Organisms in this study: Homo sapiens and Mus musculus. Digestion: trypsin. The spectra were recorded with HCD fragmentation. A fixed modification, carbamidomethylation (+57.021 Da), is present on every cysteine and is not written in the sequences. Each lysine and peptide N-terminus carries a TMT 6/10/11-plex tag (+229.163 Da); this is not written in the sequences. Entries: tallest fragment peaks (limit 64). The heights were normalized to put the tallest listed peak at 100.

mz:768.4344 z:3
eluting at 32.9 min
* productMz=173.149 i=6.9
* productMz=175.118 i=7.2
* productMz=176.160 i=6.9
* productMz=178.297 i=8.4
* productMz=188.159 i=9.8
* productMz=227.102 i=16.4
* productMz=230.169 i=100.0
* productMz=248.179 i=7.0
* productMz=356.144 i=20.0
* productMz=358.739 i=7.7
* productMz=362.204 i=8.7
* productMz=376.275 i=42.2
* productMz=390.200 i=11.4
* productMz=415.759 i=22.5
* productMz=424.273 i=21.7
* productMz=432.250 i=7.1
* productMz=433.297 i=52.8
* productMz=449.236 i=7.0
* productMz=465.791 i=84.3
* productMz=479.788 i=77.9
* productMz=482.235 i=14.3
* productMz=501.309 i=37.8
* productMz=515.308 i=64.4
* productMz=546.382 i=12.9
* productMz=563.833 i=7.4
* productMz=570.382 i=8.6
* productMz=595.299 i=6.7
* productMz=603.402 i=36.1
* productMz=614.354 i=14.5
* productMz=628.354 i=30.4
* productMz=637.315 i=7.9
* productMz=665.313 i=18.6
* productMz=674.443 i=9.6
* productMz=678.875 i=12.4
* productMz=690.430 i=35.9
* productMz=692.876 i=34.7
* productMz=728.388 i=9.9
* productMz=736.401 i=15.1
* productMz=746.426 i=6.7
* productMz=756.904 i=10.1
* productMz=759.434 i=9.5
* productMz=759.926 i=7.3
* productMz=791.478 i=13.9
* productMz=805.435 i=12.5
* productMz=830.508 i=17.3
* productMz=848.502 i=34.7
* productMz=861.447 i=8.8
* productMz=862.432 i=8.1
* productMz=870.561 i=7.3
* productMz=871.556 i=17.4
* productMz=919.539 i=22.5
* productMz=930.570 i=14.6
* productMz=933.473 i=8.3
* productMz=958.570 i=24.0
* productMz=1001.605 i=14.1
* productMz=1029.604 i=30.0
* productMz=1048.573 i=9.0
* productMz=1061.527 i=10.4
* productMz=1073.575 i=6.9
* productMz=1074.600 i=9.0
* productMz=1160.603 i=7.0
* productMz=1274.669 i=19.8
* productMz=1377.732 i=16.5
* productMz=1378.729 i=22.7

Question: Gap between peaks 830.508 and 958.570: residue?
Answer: A difference of 128.062 is observed; it matches glutamine (Q), residue mass 128.059.

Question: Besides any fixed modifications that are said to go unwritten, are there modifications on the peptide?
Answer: No, nothing to report.

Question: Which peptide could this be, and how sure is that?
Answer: KENQAPEEAGTSGLGK
How sure: 99%

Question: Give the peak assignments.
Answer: {"230.17": "intact tag", "479.79": "b4^2", "515.31": "b5^2", "433.30": "y2", "376.28": "y1", "603.40": "y4", "690.43": "y5", "692.88": "b8^2", "848.50": "y7", "628.35": "b7^2", "1029.60": "b5", "958.57": "b4", "919.54": "y8", "415.76": "b3^2", "356.14": "internal PEE", "1274.67": "y11", "830.51": "b3", "227.10": "internal PE", "930.57": "a4", "1001.61": "a5", "791.48": "y6", "546.38": "y3", "756.90": "b10^2", "728.39": "b9^2", "1048.57": "y9", "358.74": "b2^2", "563.83": "b6^2", "1160.60": "y10-NH3"}